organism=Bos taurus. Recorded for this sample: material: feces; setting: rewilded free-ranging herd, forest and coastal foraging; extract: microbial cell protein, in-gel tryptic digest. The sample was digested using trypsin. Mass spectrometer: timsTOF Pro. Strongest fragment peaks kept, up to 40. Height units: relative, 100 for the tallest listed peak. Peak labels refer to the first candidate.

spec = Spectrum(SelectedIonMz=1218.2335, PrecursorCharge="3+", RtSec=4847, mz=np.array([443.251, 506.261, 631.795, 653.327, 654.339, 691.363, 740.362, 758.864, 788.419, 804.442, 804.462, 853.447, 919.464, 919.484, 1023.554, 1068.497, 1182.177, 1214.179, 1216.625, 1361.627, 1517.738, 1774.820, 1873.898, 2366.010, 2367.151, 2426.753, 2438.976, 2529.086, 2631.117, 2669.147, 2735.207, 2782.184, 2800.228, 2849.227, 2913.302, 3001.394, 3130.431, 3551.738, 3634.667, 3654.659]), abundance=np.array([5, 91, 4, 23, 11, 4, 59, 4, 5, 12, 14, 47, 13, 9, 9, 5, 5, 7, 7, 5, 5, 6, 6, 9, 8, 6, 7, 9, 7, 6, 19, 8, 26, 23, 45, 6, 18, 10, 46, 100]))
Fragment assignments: 443.251 (b4) | 506.261 (y4) | 653.327 (y5) | 691.363 (b6) | 740.362 (y6) | 758.864 (y13++) | 804.442 (b7) | 853.447 (y7) | 919.484 (b8) | 1023.554 (y9) | 1068.497 (y18++) | 1517.738 (b14) | 1774.820 (y15) | 1873.898 (y16) | 2366.010 (b21) | 2529.086 (b22) | 2669.147 (b24-H2O) | 2782.184 (b25-H2O) | 2800.228 (b25) | 2849.227 (y25) | 2913.302 (b26) | 3130.431 (b28-NH3)
Leading candidate: ETVLTFIDPEGSEVDM[Oxidation]VEENDYTGIISFPDFK
Match confidence: 90%
Not ruled out: none close
Modified residues: oxidation on M16 | Molecular formula: C163H242N34O59S | Explained intensity: 60% | Protein: Complement component 5 (C5, A0A0F6QMJ3) | Residues whose order the peaks leave open: E1-L4, T5-F6, P9-V14, D15-M16, N20-D21, G24-I25, P29-K32